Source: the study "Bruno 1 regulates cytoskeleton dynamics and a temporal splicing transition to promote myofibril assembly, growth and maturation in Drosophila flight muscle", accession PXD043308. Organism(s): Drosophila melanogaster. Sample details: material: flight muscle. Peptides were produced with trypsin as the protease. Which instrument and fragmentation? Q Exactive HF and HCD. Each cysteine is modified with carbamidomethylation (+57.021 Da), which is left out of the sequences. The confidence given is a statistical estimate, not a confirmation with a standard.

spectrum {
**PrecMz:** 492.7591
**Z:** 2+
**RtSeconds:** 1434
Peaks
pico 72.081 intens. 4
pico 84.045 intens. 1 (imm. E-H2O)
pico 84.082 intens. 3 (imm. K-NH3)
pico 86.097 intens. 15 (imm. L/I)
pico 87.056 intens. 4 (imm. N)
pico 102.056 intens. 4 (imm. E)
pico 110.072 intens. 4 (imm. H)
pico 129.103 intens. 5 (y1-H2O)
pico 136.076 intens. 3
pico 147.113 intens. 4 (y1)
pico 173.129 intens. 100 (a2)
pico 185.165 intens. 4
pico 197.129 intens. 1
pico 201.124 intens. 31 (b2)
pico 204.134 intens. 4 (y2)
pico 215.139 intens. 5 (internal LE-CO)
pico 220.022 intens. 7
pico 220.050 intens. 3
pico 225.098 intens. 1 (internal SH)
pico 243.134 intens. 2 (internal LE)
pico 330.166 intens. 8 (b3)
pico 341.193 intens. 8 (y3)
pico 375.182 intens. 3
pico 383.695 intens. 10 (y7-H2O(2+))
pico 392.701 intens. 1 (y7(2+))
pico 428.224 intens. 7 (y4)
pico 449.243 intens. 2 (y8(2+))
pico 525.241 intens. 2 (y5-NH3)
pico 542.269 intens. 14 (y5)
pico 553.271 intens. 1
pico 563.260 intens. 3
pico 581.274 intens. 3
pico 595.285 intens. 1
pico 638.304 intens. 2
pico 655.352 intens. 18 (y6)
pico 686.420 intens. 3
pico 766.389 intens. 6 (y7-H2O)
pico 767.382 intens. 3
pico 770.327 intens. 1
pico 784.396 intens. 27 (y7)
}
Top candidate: SLEINSHGK
Probability: 99%
PTMs: none | Formula: C41H69N13O15 | Precursor mass error: +0.0 ppm | Intensity explained: 87% | Cleavages seen: 8 of 8 | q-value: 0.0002 | Organism: Drosophila melanogaster | Neutral mass: 983.504 Da | Stretches of unproven order: none